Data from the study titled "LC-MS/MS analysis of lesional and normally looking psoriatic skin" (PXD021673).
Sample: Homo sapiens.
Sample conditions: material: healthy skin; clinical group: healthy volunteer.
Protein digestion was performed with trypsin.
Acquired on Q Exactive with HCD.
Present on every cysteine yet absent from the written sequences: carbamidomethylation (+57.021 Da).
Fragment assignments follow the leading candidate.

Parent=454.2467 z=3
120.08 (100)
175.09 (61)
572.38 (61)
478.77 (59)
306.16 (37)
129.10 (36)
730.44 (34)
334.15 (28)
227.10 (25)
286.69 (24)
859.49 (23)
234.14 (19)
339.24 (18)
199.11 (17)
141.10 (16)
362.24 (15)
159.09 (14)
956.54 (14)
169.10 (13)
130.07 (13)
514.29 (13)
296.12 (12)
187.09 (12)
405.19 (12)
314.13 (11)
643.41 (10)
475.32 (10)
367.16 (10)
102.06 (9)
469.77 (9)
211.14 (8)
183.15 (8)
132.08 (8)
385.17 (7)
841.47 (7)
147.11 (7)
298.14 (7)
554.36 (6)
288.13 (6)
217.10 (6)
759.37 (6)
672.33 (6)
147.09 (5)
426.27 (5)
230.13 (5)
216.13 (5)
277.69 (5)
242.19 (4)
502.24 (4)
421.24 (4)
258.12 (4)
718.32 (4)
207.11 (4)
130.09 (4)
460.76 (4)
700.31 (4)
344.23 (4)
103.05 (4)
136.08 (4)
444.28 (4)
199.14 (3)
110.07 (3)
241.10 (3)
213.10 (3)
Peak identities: y1 (147.11); y2 (234.14); y3 (362.24); y4 (475.32); y5 (572.38); y5^2+ (286.69); y6 (643.41); y7 (730.44); y8 (859.49); y9 (956.54); y9^2+ (478.77); y10^2+ (514.29); b2 (334.15); b3 (405.19); b4 (502.24); b6 (718.32); y1-H2O (129.10); y1-NH3 (130.09); y2-H2O (216.13); y3-H2O (344.23); y5-H2O (554.36); y5-H2O^2+ (277.69); y8-H2O (841.47); y8-H2O^2+ (421.24); y9-H2O^2+ (469.77); b6-H2O (700.31); a2 (306.16); int(AP-CO) (141.10); int(AP) (169.10); int(PL-CO) (183.15); int(PE-CO) (199.11); int(PL) (211.14); int(PE) (227.10); int(WA-CO) (230.13); int(LK) (242.19); int(WA) (258.12); int(PES-H2O) (296.12); int(APE) (298.14); int(PES) (314.13); int(PLK) (339.24); int(APES) (385.17); int(PLKS) (426.27); E immonium (102.06); F immonium (120.08); W immonium (159.09)
Sequence: FWAPESAPLKSK
ID confidence: very high
Chemical formula: C65H97N15O17
Theoretical neutral mass: 1359.7187 Da
Precursor error: -0.3 ppm
Matched intensity: 82%
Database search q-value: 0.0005
Cleavage: one end was not made by the enzyme